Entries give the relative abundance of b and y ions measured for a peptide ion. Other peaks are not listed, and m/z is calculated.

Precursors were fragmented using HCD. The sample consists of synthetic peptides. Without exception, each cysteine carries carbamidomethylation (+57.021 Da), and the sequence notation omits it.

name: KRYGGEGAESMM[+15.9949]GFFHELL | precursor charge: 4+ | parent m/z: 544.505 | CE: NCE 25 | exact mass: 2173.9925
    132.102 83% (y1)
    245.186 8% (y2)
    345.833 4% (b10(3+))
    410.209 4% (b8(2+))
    438.525 21% (b12(3+))
    457.532 5% (b13(3+))
    474.730 14% (b9(2+))
    505.244 23% (y8(2+))
    511.287 6% (y4)
    518.246 75% (b10(2+))
    583.767 100% (b11(2+))
    601.264 8% (b16(3+))
    644.279 64% (b17(3+))
    657.284 11% (b12(2+))
    658.356 63% (y5)
    681.973 34% (b18(3+))
    682.973 5% (y18(3+))
    685.795 18% (b13(2+))
    805.424 8% (y6)
    819.411 5% (b8)
    862.446 35% (y7)
    965.914 5% (b17(2+))
    1009.481 8% (y8)

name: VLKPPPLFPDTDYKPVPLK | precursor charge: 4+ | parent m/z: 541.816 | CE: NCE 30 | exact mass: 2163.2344
    147.113 54% (y1)
    213.160 15% (b2)
    260.197 9% (y2)
    277.189 9% (y5(2+))
    316.710 16% (b6(2+))
    357.250 75% (y3)
    373.252 21% (b7(2+))
    422.768 57% (y7(2+))
    424.899 11% (y11(3+))
    438.307 10% (b4)
    446.786 30% (b8(2+))
    530.805 24% (y9(2+))
    552.826 8% (b10(2+))
    553.371 100% (y5)
    570.315 6% (b15(3+))
    576.319 69% (y15(3+))
    603.338 28% (b16(3+))
    636.845 92% (y11(2+))
    660.864 24% (b12(2+))
    710.380 33% (y12(2+))
    745.497 18% (b7)
    815.448 8% (y14(2+))
    863.974 63% (y15(2+))
    892.565 35% (b8)
    1060.604 7% (y9)

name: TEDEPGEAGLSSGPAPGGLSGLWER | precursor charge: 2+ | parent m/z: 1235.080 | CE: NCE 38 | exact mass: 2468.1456
    175.119 36% (y1)
    231.098 7% (b2)
    304.162 8% (y2)
    346.124 9% (b3)
    475.167 4% (b4)
    490.241 18% (y3)
    629.241 4% (b6)
    660.346 16% (y5)
    747.378 22% (y6)
    758.284 6% (b7)
    829.321 6% (b8)
    860.462 6% (y7)
    886.342 4% (b9)
    917.484 7% (y8)
    974.505 9% (y9)
    999.427 3% (b10)
    1071.558 100% (y10)
    1142.595 8% (y11)
    1239.648 34% (y12)
    1296.670 38% (y13)
    1383.702 31% (y14)
    1470.734 41% (y15)
    1583.818 7% (y16)
    1640.839 22% (y17)
    1711.876 13% (y18)

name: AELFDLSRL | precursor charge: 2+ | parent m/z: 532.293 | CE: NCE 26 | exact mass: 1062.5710
    132.102 1% (y1)
    201.087 75% (b2)
    288.203 3% (y2)
    314.171 32% (b3)
    375.235 15% (y3)
    375.711 3% (y6(2+))
    432.253 19% (y7(2+))
    461.239 4% (b4)
    466.745 2% (b8(2+))
    488.319 19% (y4)
    496.774 1% (y8(2+))
    576.266 2% (b5)
    603.346 72% (y5)
    689.350 1% (b6)
    750.414 100% (y6)
    863.499 72% (y7)
    932.484 1% (b8)
    992.541 3% (y8)

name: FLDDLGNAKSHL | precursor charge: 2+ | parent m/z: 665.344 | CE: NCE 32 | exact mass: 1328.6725
    261.160 58% (b2)
    269.161 28% (y2)
    356.193 36% (y3)
    363.698 4% (y7(2+))
    376.187 30% (b3)
    420.240 14% (y8(2+))
    477.754 5% (y9(2+))
    484.288 27% (y4)
    491.214 43% (b4)
    535.267 32% (y10(2+))
    555.325 22% (y5)
    591.809 26% (y11(2+))
    599.796 8% (b11(2+))
    604.298 4% (b5)
    661.319 3% (b6)
    669.368 20% (y6)
    726.389 100% (y7)
    839.473 41% (y8)
    954.500 35% (y9)
    1061.526 6% (b10)
    1069.527 99% (y10)
    1182.611 10% (y11)

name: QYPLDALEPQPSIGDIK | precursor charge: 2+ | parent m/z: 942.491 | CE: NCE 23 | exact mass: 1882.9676
    147.113 3% (y1)
    260.197 6% (y2)
    292.129 12% (b2)
    375.224 1% (y3)
    389.182 2% (b3)
    432.245 9% (y4)
    477.766 1% (y9(2+))
    502.266 1% (b4)
    545.329 2% (y5)
    617.293 4% (b5)
    632.361 1% (y6)
    688.330 6% (b6)
    729.414 19% (y7)
    796.930 100% (y15(2+))
    801.414 10% (b7)
    857.473 2% (y8)
    878.462 5% (y16(2+))
    930.457 25% (b8)
    954.525 90% (y9)
    1083.568 26% (y10)
    1155.568 5% (b10)
    1196.652 15% (y11)
    1267.689 12% (y12)
    1382.716 7% (y13)
    1452.737 2% (b13)
    1495.800 2% (y14)
    1592.853 21% (y15)
    1624.785 2% (b15)
    1737.869 1% (b16)

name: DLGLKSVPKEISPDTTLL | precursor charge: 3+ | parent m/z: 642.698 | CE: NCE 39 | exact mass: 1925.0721
    132.102 96% (y1)
    229.118 91% (b2)
    245.186 34% (y2)
    286.140 100% (b3)
    399.224 24% (b4)
    527.319 10% (b5)
    534.308 14% (b10(2+))
    590.850 5% (b11(2+))
    614.351 28% (b6)
    634.366 15% (b12(2+))
    700.388 5% (y13(2+))
    713.419 53% (b7)
    740.406 11% (b14(2+))
    849.488 45% (y16(2+))
    1067.609 7% (b10)
    1180.694 7% (b11)
    1267.726 5% (b12)

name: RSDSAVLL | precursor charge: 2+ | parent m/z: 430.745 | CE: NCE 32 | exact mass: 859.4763
    132.102 26% (y1)
    245.186 20% (y2)
    359.167 11% (b3)
    446.199 7% (b4)
    517.237 61% (b5)
    616.305 100% (b6)
    729.389 25% (b7)

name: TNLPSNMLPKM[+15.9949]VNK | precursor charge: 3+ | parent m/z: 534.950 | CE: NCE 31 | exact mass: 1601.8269
    131.081 1% (y2(2+))
    147.113 6% (y1)
    216.098 89% (b2)
    261.156 6% (y2)
    329.182 13% (b3)
    360.224 2% (y3)
    366.707 4% (y6(2+))
    423.249 1% (y7(2+))
    488.770 1% (y8(2+))
    507.260 4% (y4)
    545.791 6% (y9(2+))
    589.307 21% (y10(2+))
    622.312 1% (b11(2+))
    627.310 1% (b6)
    635.354 1% (y5)
    637.833 100% (y11(2+))
    694.375 26% (y12(2+))
    732.407 35% (y6)
    758.350 2% (b7)
    845.491 7% (y7)
    968.487 1% (b9)
    976.532 4% (y8)
    1090.575 3% (y9)
    1177.607 4% (y10)
    1274.660 1% (y11)

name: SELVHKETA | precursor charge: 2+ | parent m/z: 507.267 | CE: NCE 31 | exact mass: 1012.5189
    191.103 21% (y2)
    217.082 100% (b2)
    293.153 13% (y5(2+))
    330.166 48% (b3)
    399.229 25% (y7(2+))
    448.240 35% (y4)
    462.743 13% (b8(2+))
    585.299 63% (y5)
    684.367 34% (y6)
    797.452 24% (y7)
    823.431 13% (b7)

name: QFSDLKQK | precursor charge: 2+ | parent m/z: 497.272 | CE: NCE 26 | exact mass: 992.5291
    147.113 90% (y1)
    275.171 24% (y2)
    276.134 16% (b2)
    359.708 27% (y6(2+))
    403.266 24% (y3)
    424.219 7% (b7(2+))
    516.350 56% (y4)
    631.377 9% (y5)
    718.409 100% (y6)

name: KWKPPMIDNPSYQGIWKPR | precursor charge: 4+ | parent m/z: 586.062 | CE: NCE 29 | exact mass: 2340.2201
    175.119 18% (y1)
    272.172 16% (y2)
    293.677 3% (y4(2+))
    315.182 5% (b2)
    378.729 3% (y6(2+))
    400.267 8% (y3)
    411.224 10% (y10(3+))
    441.257 8% (b7(2+))
    442.759 4% (y7(2+))
    498.770 6% (b8(2+))
    524.290 4% (y8(2+))
    548.273 6% (b14(3+))
    555.792 4% (b9(2+))
    567.806 5% (y9(2+))
    585.968 71% (b15(3+))
    616.333 50% (y10(2+))
    633.658 9% (y16(3+))
    647.834 8% (b11(2+))
    673.354 28% (y11(2+))
    729.366 7% (b12(2+))
    730.868 20% (y12(2+))
    738.382 4% (y18(3+))
    756.452 19% (y6)
    787.410 8% (y13(2+))
    793.395 23% (b13(2+))
    821.906 100% (b14(2+))
    884.510 10% (y7)

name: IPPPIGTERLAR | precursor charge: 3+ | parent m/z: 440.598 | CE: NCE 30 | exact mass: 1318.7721
    175.119 2% (y1)
    211.144 5% (b2)
    246.156 1% (y2)
    258.174 1% (y4(2+))
    308.197 1% (b3)
    359.240 1% (y3)
    401.730 2% (y7(2+))
    458.272 2% (y8(2+))
    506.799 36% (y9(2+))
    515.341 1% (y4)
    555.325 100% (y10(2+))
    603.851 11% (y11(2+))
    802.453 1% (y7)
    915.537 1% (y8)
    1012.590 1% (y9)

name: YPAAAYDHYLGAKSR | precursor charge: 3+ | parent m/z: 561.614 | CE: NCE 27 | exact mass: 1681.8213
    175.119 1% (y1)
    261.123 16% (b2)
    262.151 1% (y2)
    316.198 1% (y6(2+))
    332.160 10% (b3)
    390.246 1% (y3)
    397.730 4% (y7(2+))
    403.198 5% (b4)
    445.196 15% (b8(2+))
    461.283 1% (y4)
    466.259 11% (y8(2+))
    474.235 2% (b5)
    518.305 19% (y5)
    523.773 3% (y9(2+))
    526.727 10% (b9(2+))
    583.269 3% (b10(2+))
    605.304 12% (y10(2+))
    631.389 19% (y6)
    640.823 25% (y11(2+))
    676.341 42% (y12(2+))
    711.860 100% (y13(2+))
    752.325 4% (b7)
    760.386 40% (y14(2+))
    794.452 9% (y7)
    889.384 6% (b8)
    931.511 3% (y8)
    1046.538 1% (y9)
    1209.601 1% (y10)